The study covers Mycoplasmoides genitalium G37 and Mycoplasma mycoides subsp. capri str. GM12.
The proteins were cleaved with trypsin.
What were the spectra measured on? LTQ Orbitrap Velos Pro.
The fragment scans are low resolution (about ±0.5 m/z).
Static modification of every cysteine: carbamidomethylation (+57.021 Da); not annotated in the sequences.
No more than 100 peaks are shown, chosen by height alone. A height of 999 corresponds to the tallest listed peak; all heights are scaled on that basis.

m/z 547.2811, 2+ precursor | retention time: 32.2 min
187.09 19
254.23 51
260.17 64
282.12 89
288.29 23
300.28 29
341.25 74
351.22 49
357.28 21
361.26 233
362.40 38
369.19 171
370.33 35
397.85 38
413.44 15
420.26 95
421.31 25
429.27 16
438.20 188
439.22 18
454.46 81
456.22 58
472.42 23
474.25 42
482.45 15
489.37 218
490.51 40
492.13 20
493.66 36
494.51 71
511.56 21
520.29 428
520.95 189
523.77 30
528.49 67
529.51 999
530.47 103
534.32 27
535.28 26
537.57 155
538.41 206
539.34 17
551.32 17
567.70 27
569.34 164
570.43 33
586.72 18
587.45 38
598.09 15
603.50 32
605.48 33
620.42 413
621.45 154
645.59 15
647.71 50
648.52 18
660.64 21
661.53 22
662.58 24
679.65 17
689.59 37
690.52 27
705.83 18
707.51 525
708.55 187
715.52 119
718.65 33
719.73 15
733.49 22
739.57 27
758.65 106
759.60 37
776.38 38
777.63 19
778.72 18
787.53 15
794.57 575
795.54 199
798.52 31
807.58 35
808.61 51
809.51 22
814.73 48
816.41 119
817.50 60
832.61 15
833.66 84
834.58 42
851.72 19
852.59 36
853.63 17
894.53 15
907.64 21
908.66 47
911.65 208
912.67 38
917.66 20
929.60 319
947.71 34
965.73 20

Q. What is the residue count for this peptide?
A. 10 residues in total.

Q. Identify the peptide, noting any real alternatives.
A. EGLSSMQTLK
Confidence: near certain, 99%
Alternatives: none in contention

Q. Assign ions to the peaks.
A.
mz,ion
260.17,y2+
282.12,b3-H2O+
300.28,b3+
361.26,y3+
362.40,y3+ M+1
369.19,b4-H2O+
370.33,b4-H2O+ M+1
454.46,y8++
456.22,b5-H2O+
472.42,y4-NH3+
474.25,b5+
489.37,y4+
490.51,y4+ M+1
538.41,p-H2O++
620.42,y5+
621.45,y5+ M+1
707.51,y6+
708.55,y6+ M+1
733.49,b7+
776.38,y7-H2O+
794.57,y7+
795.54,y7+ M+1
816.41,b8-H2O+
907.64,y8+